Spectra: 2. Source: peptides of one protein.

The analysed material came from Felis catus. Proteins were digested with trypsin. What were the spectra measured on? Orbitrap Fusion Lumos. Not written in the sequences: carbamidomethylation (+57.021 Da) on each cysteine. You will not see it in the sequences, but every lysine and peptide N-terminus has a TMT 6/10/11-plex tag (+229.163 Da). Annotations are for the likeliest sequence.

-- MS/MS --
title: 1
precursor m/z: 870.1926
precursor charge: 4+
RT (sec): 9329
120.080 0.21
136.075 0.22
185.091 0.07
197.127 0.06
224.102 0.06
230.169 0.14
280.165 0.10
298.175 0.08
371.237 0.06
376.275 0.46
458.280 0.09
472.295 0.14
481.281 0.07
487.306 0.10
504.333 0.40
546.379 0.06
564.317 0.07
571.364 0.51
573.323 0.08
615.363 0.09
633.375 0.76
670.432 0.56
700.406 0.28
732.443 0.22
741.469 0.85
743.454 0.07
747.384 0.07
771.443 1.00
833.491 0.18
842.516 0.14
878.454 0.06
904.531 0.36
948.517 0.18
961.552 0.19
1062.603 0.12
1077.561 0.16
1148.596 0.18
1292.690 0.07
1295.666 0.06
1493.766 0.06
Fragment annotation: y1 +K (376.275), y2 +Q (504.333), y3 +E (633.375), y4 +V (732.443), y5 +T (833.491), y6 +D (948.517), y7 +E (1077.561), y8 +A (1148.596), y9 +F (1295.666), b2 +EL (472.295), b3 +V (571.364), b4 +V (670.432), b5 +A (741.469), b6 +Y (904.531), b7 +G (961.552), b8 +T (1062.603), b10 +TE (1292.690), b12 +NS (1493.766), y2-NH3 (487.306), y3-H2O (615.363), int(SP) (185.091), int(PV) (197.127), int(PVT-H2O) (280.165), int(PVT) (298.175), immonium F (120.080), immonium Y (136.075), tag ion (230.169)
Match: ELVVAYGTTENSPVTFMNFAEDTVEQK 0.99

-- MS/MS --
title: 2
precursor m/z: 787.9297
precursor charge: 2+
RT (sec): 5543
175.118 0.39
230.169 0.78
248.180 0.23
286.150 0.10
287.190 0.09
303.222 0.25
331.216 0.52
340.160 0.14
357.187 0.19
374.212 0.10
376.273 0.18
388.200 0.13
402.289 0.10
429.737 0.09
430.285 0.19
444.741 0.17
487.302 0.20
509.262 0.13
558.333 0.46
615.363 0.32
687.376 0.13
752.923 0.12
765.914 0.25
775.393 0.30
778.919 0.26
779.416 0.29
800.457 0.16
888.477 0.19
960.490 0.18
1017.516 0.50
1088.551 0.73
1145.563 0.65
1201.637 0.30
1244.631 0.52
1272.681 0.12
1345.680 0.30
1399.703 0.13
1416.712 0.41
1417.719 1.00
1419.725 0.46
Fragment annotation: y1 +R (175.118), y3 +AQ (374.212), y5 +AI (558.333), y6 +E (687.376), y7 +L (800.457), y8 +C (960.490), y10 +GQ (1145.563), y11 +V (1244.631), b1 +T (331.216), b2 +V (430.285), b3 +G (487.302), b4 +Q (615.363), b5 +C (775.393), b6 +L (888.477), b7 +E (1017.516), b8 +A (1088.551), b9 +I (1201.637), b10 +A (1272.681), y2-NH3 (286.150), y3-NH3 (357.187), a1 (303.222), a2 (402.289), prec-H2O++ (778.919), prec-NH3++ (779.416), tag ion (230.169)
Match: TVGQCLEAIAQR 0.99

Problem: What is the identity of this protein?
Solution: Medium-chain acyl-CoA ligase ACSF2, mitochondrial (ACSF2, A0ABI8ADC0).

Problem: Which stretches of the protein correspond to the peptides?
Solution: TVGQCLEAIAQR (45-56), ELVVAYGTTENSPVTFMNFAEDTVEQK (375-401).

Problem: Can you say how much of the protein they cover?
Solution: Coverage = 39/744 residues = 5%.